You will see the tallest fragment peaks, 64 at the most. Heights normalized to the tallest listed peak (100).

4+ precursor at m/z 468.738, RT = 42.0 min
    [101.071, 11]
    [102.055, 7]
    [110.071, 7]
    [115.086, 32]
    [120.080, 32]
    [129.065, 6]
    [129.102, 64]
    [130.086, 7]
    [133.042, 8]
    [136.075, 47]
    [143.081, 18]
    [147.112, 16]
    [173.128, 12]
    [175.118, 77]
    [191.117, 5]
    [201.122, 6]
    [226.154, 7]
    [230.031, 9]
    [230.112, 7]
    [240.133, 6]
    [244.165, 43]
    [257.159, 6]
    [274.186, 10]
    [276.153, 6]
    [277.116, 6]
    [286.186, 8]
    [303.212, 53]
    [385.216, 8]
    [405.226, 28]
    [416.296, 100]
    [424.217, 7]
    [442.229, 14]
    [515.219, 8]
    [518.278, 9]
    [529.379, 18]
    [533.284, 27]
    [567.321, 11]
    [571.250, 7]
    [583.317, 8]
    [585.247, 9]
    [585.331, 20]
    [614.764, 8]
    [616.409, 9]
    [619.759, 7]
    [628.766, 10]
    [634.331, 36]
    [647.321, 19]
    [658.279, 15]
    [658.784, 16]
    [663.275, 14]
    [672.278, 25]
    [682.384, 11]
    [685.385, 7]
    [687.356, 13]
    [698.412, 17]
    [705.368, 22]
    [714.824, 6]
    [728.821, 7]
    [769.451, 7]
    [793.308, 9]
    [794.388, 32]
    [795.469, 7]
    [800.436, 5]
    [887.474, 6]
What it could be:
1) SLGSGPGGRGGTRAGAGTEAR (prob. 75%)
2) VSVDAGRGGGESLQEASPR (prob. 15%)
What each peak is (first sequence):
- imm. E, 102.055
- a2, 173.128
- y1, 175.118
- b2, 201.122
- y4-NH3²⁺, 230.112
- b3-H2O, 240.133
- b9²⁺, 385.216
- b11²⁺, 442.229
- y5, 533.284
- y15²⁺, 687.356

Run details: The sample originates from Homo sapiens. enzyme=trypsin. Recorded with HCD fragmentation (instrument: LTQ Orbitrap Velos).